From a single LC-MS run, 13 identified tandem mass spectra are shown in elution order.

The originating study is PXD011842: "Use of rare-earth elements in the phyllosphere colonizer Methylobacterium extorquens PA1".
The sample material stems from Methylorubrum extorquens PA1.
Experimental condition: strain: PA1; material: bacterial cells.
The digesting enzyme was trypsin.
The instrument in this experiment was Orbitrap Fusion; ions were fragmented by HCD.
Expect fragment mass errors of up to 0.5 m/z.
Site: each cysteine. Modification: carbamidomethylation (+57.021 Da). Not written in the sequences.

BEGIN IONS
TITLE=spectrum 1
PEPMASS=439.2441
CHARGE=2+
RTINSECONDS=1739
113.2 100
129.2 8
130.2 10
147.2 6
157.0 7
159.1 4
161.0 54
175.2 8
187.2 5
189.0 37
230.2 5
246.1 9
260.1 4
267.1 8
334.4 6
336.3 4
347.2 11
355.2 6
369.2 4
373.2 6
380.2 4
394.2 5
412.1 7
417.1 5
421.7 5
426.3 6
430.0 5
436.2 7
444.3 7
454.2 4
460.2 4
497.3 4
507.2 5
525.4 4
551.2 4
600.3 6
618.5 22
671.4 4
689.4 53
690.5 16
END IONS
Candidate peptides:
#1 GMAGTITVK - firm
Formula: C37H68N10O12S | Precursor mass error: -0.3 ppm | Observed mass: 876.474 Da | Order not shown by the fragments: G1-M2, G4-T5
Peak identities:
129.2	y1-H2O
130.2	y1-NH3
147.2	y1
161.0	a2
189.0	b2
246.1	y2
260.1	b3
347.2	y3
460.2	y4
618.5	y6
671.4	y7-H2O
689.4	y7
690.5	y7 isotope

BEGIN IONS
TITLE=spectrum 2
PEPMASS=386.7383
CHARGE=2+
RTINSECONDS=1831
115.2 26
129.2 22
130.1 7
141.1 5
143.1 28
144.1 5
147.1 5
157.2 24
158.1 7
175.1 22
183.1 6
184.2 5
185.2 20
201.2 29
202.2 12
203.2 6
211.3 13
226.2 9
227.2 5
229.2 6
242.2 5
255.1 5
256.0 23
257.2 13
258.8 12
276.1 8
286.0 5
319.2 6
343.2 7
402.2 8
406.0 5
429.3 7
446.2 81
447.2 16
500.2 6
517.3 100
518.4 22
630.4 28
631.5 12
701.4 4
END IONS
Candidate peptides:
#1 AALAGLTR - firm
Formula: C33H61N11O10 | Precursor mass error: +2.3 ppm | Observed mass: 771.462 Da | Order not shown by the fragments: G5-L6
Peak identities:
115.2	a2
143.1	b2
157.2	y1-H2O
175.1	y1
256.0	b3
276.1	y2
429.3	y4-NH3
446.2	y4
447.2	y4 isotope
500.2	y5-NH3
517.3	y5
518.4	y5 isotope
630.4	y6
631.5	y6 isotope
701.4	y7

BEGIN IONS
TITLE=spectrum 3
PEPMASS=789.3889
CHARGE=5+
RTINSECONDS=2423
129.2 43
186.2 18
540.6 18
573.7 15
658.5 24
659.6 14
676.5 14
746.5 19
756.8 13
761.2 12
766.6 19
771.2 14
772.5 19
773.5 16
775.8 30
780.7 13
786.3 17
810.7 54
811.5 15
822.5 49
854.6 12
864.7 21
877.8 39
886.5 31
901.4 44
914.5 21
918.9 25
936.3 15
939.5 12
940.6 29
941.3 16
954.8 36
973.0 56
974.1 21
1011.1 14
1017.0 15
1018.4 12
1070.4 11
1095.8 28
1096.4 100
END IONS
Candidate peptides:
#1 GAGSEAGKPAAETDAPQHRPAPNIPQFTKDEDLHAYR - good
Formula: C170H260N52O57 | Precursor mass error: +0.9 ppm | Observed mass: 3941.908 Da | Order not shown by the fragments: G1-A2, S4-K8, P9-D14, P16-I24, P25-K29, D30-D32, L33-R37
Peak identities:
129.2	b2
186.2	b3
658.5	b8
775.8	b24+++
786.3	p-H2O^5
810.7	y13++
877.8	y22+++
886.5	y7-NH3
901.4	y23+++
1018.4	y8
1095.8	b32+++

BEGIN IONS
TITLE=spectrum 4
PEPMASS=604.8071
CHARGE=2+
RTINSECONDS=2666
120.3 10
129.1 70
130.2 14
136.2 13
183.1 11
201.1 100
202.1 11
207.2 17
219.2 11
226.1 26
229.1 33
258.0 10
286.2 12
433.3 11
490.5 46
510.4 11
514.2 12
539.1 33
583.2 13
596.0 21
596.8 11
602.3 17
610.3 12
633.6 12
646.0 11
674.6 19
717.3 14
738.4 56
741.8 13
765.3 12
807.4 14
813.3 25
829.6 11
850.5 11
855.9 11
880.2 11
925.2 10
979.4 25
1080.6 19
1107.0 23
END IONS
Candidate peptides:
#1 KTFDDWQLR - good
Formula: C55H81N15O16 | Precursor mass error: +0.9 ppm | Observed mass: 1207.600 Da | Order not shown by the fragments: F3-D4, W6-R9
Peak identities:
120.3	imm(F)
490.5	y7++
596.0	p-H2O++
602.3	y4
717.3	y5
765.3	a6
979.4	y7
1080.6	y8

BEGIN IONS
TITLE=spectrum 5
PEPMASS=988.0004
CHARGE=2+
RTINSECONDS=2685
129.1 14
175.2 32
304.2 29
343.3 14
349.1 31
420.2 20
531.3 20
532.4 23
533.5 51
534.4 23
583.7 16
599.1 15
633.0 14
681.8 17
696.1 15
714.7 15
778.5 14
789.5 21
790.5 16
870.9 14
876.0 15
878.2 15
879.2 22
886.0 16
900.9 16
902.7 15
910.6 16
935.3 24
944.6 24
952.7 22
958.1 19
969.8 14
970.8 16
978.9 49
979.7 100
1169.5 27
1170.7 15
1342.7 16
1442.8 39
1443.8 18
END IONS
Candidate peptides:
#1 KALLAIANDESREMEER - good
Formula: C81H139N25O30S | Precursor mass error: +1.1 ppm | Observed mass: 1973.986 Da | Order not shown by the fragments: K1-D9, E10-E15
Peak identities:
175.2	y1
304.2	y2
533.5	y8++
778.5	b8-NH3
910.6	b9
978.9	p-H2O++

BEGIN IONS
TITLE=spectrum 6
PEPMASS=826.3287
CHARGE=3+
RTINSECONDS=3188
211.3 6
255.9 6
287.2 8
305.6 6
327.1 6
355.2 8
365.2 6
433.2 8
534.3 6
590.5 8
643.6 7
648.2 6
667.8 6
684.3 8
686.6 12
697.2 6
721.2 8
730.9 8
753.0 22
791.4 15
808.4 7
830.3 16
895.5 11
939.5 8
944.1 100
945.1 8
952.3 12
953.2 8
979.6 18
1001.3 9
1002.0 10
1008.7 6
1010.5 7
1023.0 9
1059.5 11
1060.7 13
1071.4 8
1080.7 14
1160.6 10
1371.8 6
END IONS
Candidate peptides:
#1 ASGGCSAPMGMSDEEAMKGMGEMR - good
Formula: C94H157N29O37S6 | Precursor mass error: +0.9 ppm | Observed mass: 2475.964 Da | Order not shown by the fragments: A1-C5, G10-E15, K18-R24
Peak identities:
433.2	b5
791.4	y7-NH3 or a9
808.4	y7
830.3	y15++
895.5	y16++
939.5	y8
944.1	y17++
979.6	y18++
1010.5	y9
1023.0	y19++

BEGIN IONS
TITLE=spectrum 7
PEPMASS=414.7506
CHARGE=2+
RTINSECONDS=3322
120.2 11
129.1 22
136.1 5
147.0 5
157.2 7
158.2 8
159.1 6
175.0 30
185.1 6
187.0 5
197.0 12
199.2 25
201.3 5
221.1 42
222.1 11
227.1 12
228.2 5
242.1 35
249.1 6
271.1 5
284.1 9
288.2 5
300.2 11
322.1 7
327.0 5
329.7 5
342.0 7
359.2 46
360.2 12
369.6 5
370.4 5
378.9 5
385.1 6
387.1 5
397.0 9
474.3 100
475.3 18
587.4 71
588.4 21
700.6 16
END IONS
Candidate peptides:
#1 GALLDALR - good
Formula: C36H65N11O11 | Precursor mass error: +0.2 ppm | Observed mass: 827.487 Da | Order not shown by the fragments: G1-A2
Peak identities:
129.1	b2
157.2	y1-H2O
175.0	y1
242.1	b3
288.2	y2
359.2	y3
360.2	y3 isotope
474.3	y4
475.3	y4 isotope
587.4	y5
588.4	y5 isotope
700.6	y6

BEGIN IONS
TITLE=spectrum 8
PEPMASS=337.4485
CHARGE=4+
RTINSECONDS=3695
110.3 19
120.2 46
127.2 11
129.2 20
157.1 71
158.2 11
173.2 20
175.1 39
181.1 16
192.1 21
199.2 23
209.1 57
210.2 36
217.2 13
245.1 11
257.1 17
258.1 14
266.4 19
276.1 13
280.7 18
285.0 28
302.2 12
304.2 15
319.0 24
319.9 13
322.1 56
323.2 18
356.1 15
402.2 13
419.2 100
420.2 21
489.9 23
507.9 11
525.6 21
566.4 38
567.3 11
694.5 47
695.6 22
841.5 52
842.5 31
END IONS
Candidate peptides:
#1 ALLAHFKFPFR - firm
Formula: C68H99N17O12 | Precursor mass error: -0.8 ppm | Observed mass: 1345.765 Da | Order not shown by the fragments: A1-L3
Peak identities:
120.2	imm(F)
157.1	a2 or y1-H2O
175.1	y1
304.2	y2-H2O
322.1	y2
402.2	y3-NH3
419.2	y3
420.2	y3 isotope
489.9	y7++
525.6	y8++
566.4	y4
567.3	y4 isotope
694.5	y5
695.6	y5 isotope
841.5	y6
842.5	y6 isotope

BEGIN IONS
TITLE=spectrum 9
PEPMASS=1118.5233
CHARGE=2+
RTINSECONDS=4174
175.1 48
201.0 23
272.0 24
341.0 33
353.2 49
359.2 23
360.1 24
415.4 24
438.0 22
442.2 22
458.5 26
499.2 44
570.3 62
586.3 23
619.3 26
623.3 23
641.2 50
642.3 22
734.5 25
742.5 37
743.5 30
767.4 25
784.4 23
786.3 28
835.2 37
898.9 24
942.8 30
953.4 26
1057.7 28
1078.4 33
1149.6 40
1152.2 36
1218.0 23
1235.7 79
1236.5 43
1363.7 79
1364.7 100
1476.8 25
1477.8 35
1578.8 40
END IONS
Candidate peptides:
#1 EATSAGAATIGASGLDEDMEAIR - good
Formula: C90H150N26O38S | Precursor mass error: -0.2 ppm | Observed mass: 2235.032 Da | Order not shown by the fragments: E1-A2, T3-T9, G11-A12, S13-E17, M19-E20, A21-I22
Peak identities:
175.1	y1
201.0	b2
359.2	y3
442.2	b5-H2O
499.2	b6-H2O
570.3	b7-H2O
619.3	y5
641.2	b8-H2O
642.3	b8-H2O isotope
734.5	y6
742.5	b9-H2O
1235.7	y11
1236.5	y11 isotope
1363.7	y13
1476.8	y14

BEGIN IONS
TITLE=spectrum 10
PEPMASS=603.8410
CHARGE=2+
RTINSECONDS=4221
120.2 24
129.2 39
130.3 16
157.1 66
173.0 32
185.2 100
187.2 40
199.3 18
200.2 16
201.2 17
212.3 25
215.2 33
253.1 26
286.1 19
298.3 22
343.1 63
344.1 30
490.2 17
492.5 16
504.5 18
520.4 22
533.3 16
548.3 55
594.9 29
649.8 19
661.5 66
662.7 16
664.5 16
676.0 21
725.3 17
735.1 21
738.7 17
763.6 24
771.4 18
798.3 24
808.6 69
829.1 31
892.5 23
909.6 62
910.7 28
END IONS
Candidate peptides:
#1 ALLTFLSENAK - firm
Formula: C55H91N13O17 | Precursor mass error: +1.5 ppm | Observed mass: 1205.667 Da | Order not shown by the fragments: A1-L2, S7-K11
Peak identities:
120.2	imm(F)
129.2	y1-H2O
157.1	a2
185.2	b2
201.2	y2-NH3
298.3	b3
548.3	y5
594.9	p-H2O++
661.5	y6
662.7	y6 isotope
808.6	y7
892.5	y8-NH3
909.6	y8
910.7	y8 isotope

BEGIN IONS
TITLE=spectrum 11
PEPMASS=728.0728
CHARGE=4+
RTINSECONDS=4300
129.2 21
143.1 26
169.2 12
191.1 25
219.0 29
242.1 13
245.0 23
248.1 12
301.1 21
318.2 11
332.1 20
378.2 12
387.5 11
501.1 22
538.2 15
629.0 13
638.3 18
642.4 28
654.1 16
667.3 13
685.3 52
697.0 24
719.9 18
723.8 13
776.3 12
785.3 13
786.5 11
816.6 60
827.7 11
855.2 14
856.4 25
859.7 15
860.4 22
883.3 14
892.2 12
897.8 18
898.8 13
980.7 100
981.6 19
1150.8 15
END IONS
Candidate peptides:
#1 SMLMFVLKPVENEDEDEEHSDMER - good
Formula: C121H189N31O46S3 | Precursor mass error: +1.9 ppm | Observed mass: 2908.262 Da | Order not shown by the fragments: S1-M2, V6-K8, P9-E11, N12-R24
Peak identities:
191.1	a2
219.0	b2
332.1	b3
638.3	b11++
654.1	y16+++
723.8	p-H2O++++
816.6	y20+++
860.4	y21+++
897.8	y22+++
980.7	y16++
1150.8	y19++

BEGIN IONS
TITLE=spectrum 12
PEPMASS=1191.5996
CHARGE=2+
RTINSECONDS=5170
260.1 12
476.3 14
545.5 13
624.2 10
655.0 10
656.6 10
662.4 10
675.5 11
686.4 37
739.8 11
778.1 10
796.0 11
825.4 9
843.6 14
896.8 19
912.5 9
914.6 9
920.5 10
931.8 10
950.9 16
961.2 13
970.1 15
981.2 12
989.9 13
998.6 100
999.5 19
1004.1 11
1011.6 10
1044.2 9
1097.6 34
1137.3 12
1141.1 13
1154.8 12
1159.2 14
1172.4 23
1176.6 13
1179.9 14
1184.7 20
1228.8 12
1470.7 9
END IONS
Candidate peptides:
#1 FSPYSTTEGALMVPAGSPITDLK - good
Formula: C107H168N24O35S | Precursor mass error: +0.9 ppm | Observed mass: 2381.185 Da | Order not shown by the fragments: F1-L11, P14-S17, P18-I19, T20-D21, L22-K23
Peak identities:
260.1	y2
476.3	y4
686.4	y6
998.6	y10
999.5	y10 isotope
1097.6	y11
1154.8	b11
1228.8	y12

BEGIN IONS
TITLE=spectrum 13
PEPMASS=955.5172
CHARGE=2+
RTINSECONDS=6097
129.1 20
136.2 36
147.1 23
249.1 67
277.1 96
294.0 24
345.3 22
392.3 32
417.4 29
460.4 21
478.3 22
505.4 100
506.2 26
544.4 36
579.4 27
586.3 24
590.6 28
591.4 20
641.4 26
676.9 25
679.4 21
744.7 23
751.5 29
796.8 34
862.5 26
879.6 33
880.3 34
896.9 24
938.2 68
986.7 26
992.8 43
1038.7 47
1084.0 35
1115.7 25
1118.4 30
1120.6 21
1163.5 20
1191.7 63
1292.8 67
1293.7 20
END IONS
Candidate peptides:
#1 YLLDITAQLQGDTALFK - firm
Formula: C88H140N20O27 | Precursor mass error: +0.1 ppm | Observed mass: 1909.020 Da | Order not shown by the fragments: Y1-L2, L3-D4, G11-D12, A14-L15
Peak identities:
129.1	y1-H2O
147.1	y1
249.1	a2
277.1	b2
294.0	y2
460.4	y4-H2O
478.3	y4
505.4	b4
506.2	b4 isotope
579.4	y5
590.6	a5
751.5	y7
862.5	y8-NH3
879.6	y8
992.8	y9
1120.6	y10
1191.7	y11
1292.8	y12
1293.7	y12 isotope